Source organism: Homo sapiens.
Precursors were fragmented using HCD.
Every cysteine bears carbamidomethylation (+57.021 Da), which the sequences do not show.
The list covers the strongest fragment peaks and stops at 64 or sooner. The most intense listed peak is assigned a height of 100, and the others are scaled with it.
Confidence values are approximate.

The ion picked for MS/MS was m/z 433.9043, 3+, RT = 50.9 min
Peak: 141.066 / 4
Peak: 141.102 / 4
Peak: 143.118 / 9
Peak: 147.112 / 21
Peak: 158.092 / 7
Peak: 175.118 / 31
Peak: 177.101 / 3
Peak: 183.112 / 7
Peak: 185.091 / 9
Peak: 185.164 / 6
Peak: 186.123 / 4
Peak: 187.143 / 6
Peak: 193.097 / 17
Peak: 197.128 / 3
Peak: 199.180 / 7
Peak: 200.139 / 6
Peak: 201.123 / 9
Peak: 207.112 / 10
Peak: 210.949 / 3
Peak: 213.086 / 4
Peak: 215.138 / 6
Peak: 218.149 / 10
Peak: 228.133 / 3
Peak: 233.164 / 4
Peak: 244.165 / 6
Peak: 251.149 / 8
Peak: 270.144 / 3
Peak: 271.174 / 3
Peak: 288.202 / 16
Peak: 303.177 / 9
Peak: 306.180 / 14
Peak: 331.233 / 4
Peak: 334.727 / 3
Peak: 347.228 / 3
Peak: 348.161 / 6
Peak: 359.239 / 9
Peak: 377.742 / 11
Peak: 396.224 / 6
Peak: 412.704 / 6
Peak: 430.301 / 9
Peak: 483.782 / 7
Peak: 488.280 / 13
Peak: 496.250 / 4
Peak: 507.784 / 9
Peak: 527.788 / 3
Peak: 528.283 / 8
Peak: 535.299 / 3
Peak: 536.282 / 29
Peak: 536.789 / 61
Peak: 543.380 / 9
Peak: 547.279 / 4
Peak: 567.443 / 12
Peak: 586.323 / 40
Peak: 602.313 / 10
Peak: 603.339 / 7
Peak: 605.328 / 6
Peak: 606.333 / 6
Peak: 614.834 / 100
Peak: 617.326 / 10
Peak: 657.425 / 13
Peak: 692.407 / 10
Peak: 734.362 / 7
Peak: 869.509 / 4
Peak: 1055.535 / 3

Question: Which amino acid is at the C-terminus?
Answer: R = arginine.

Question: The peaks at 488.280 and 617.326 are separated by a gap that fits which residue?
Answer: Taking the difference yields 129.046, in agreement with glutamate (E), residue mass 129.043.

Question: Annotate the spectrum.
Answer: y_1 +R at 175.118; y_2 +L at 288.202; y_3 +A at 359.239; y_4 +E at 488.280; y_5 +E at 617.326; y_9^2 at 536.789; y_10^2 +V at 586.323; y_11^2 +G at 614.834; b_3 +AGV at 228.133; y_1-NH3 at 158.092; y_2-NH3 at 271.174; y_9-NH3 at 1055.535; y_9-H2O^2 at 527.788; a_3 at 200.139

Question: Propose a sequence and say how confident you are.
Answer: AGVGRLEEEALR, 99%

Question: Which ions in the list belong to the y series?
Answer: y1, y2, y3, y4, y5, y9, y10 and y11.

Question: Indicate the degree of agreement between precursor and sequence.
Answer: Calculated m/z: 433.9054; error: -2.5 ppm.

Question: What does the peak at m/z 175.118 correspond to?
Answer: Assignment for m/z 175.118: y_1, i.e. the last residue (R), charge 1+.